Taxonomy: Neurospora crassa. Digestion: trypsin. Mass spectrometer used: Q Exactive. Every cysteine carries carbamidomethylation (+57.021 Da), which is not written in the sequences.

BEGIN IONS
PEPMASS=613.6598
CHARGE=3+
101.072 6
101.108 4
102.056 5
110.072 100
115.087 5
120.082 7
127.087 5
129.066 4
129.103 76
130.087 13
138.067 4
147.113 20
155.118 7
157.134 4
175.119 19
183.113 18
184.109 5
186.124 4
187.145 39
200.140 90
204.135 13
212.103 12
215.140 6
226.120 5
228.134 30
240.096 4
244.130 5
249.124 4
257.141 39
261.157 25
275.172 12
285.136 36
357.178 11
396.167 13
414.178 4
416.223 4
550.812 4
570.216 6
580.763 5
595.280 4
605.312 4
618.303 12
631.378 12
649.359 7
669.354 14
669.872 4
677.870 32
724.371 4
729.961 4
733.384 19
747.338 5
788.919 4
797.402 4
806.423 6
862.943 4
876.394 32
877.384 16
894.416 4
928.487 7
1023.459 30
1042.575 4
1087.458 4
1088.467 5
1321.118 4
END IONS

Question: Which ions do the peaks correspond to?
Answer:
mz,ion
101.072,Q immonium
101.108,K immonium
102.056,E immonium
129.103,y1-18
130.087,y1-17
147.113,y1
200.140,a2
226.120,GPA internal
228.134,b2
244.130,y2-17
261.157,y2
357.178,b3
631.378,y5
649.359,y12^2
669.354,y13-17^2
677.870,y13^2
733.384,y14-17^2
806.423,y15^2
1042.575,y9

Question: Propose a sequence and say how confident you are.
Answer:
#1 NLEQGPTGPAKDKLENK - 99%